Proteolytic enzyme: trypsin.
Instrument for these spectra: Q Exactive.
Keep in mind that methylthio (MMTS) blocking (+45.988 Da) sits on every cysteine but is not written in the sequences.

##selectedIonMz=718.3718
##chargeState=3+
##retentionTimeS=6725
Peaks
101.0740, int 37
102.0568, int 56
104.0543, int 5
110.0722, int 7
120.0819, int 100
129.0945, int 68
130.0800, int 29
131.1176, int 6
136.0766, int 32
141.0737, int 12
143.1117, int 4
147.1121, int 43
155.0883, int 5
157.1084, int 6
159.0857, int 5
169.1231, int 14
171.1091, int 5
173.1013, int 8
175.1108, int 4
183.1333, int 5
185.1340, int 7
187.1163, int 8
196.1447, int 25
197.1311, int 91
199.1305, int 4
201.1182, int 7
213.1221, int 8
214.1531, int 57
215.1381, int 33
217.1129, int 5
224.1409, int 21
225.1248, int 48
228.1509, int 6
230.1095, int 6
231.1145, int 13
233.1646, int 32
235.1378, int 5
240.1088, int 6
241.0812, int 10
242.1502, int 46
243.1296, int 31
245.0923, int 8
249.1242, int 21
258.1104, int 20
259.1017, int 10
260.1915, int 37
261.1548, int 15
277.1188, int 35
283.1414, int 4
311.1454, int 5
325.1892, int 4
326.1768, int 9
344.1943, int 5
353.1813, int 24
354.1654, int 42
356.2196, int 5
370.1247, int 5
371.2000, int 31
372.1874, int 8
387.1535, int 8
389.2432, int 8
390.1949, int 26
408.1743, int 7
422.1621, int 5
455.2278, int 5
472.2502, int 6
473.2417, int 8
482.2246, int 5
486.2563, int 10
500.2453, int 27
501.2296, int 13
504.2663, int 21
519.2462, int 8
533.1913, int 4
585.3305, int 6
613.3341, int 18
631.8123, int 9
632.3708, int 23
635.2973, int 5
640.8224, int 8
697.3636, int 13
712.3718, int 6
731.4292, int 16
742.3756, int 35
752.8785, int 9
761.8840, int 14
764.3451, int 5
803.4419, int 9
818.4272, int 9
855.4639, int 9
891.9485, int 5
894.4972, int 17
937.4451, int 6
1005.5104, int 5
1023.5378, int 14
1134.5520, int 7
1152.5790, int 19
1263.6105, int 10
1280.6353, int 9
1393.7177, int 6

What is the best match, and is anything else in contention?
QLEFIEIQEEYVKDELK
How sure: 0.99
Alternatives: none

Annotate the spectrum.
147.1121,y1
389.2432,y3
504.2663,y4
731.4292,y6
894.4972,y7
1023.5378,y8
1152.5790,y9
1280.6353,y10
640.8224,y10++
1393.7177,y11
697.3636,y11++
761.8840,y12++
818.4272,y13++
242.1502,b2
486.2563,y4-H2O
1263.6105,y10-NH3
631.8123,y10-H2O++
752.8785,y12-H2O++
224.1409,b2-H2O
225.1248,b2-NH3
353.1813,b3-H2O
354.1654,b3-NH3
500.2453,b4-H2O
501.2296,b4-NH3
613.3341,b5-H2O
742.3756,b6-H2O
855.4639,b7-H2O
214.1531,a2
712.3718,p-H2O+++
249.1242,internal EF-CO
258.1104,internal QE
277.1188,internal EF
356.2196,internal IEI
387.1535,internal QEE
519.2462,internal EFIE
120.0819,imm(F)
136.0766,imm(Y)

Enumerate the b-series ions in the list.
b2.

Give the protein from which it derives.
26S proteasome regulatory subunit 6B homolog (P54778), residues 45 to 61; number of other genes with the same peptide: 4.